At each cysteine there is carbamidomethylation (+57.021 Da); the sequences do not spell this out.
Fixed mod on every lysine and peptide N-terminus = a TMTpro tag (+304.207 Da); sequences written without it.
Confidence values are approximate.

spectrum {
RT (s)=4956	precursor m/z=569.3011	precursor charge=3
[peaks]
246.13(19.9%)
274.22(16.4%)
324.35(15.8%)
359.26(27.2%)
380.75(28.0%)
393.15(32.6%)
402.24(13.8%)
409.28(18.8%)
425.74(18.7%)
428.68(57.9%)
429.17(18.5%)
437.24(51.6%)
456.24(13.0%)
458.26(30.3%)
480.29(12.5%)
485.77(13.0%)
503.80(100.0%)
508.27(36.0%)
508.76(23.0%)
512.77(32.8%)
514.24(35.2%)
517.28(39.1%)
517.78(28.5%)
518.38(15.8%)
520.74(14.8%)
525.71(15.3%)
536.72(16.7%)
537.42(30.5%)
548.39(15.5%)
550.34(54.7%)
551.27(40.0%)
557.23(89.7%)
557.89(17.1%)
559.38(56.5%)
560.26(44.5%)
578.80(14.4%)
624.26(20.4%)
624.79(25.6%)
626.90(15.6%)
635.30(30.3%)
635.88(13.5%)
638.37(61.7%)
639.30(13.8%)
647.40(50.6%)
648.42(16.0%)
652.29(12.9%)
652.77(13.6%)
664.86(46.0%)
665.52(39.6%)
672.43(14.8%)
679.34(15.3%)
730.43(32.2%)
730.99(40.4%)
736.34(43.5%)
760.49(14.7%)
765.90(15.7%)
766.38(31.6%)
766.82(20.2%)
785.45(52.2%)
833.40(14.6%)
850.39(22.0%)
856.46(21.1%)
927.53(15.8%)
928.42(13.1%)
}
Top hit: AFDFANGEIYVR (confidence 0.99)
Modified residues: only the fixed ones
Formula: C73[13C]7H117N17[15N]2O22
Monoisotopic mass: 1704.8796 Da
Precursor error: +1.1 ppm
Matched intensity: 28%
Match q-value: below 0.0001
Species: Streptomyces formicae
Residues whose order the peaks leave open: A1-D3
Assigned peaks: 274.22 -> y2 | 425.74 -> y7++ | 437.24 -> y3 | 485.77 -> b6++ | 514.24 -> b7++ | 550.34 -> y4 | 578.80 -> b8++ | 635.30 -> b9++ | 638.37 -> b3 | 639.30 -> b3 iso1 | 679.34 -> y5 | 736.34 -> y6 | 766.38 -> b11++ | 785.45 -> b4 | 833.40 -> y7-NH3 | 850.39 -> y7 | 856.46 -> b5

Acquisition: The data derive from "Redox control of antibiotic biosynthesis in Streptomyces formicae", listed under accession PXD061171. Species sampled: Streptomyces formicae. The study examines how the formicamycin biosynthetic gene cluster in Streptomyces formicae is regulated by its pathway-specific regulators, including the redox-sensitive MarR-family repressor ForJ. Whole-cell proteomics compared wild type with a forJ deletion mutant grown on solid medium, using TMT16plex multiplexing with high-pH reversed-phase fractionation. Sample conditions: material: whole-cell biomass; medium: SFM agar; time: 5 days growth. The sample was digested using trypsin. These are CID spectra acquired on Orbitrap Eclipse. The fragment scans are low resolution (about ±0.5 m/z).